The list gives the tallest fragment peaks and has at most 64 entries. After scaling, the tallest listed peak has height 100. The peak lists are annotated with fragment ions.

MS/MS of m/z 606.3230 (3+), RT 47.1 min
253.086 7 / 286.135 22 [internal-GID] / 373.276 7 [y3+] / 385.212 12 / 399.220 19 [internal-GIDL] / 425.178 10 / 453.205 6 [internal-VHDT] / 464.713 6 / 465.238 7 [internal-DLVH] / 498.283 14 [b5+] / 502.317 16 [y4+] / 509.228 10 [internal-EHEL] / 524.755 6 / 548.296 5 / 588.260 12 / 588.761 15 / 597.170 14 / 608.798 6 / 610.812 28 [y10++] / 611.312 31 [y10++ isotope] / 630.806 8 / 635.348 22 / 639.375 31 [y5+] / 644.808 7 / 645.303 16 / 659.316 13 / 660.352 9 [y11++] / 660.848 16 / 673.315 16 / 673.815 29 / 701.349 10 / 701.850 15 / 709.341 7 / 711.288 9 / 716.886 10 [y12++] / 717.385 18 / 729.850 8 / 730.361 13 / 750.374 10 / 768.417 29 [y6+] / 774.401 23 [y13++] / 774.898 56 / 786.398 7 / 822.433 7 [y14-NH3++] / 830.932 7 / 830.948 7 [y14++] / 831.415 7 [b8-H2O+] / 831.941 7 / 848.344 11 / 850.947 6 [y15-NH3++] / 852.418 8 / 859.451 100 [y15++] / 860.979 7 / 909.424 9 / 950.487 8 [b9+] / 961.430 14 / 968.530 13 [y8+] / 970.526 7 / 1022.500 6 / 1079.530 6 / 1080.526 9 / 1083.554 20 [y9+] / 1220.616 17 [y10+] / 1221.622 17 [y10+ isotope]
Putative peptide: VGIDLVHDTVEHELIK
Posterior probability: 99%
Not ruled out: none
Modifications: none
Elemental formula: C81H133N21O26
Precursor mass error: -14.2 ppm
Intensity explained: 50%
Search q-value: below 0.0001
Measured neutral mass: 1815.947 Da
Order taken from the database: L14-K16

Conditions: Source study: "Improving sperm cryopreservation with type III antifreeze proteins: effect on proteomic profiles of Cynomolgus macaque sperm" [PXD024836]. The sample: organism: Macaca fascicularis; material: sperm. Digest: trypsin. MS used: timsTOF Pro.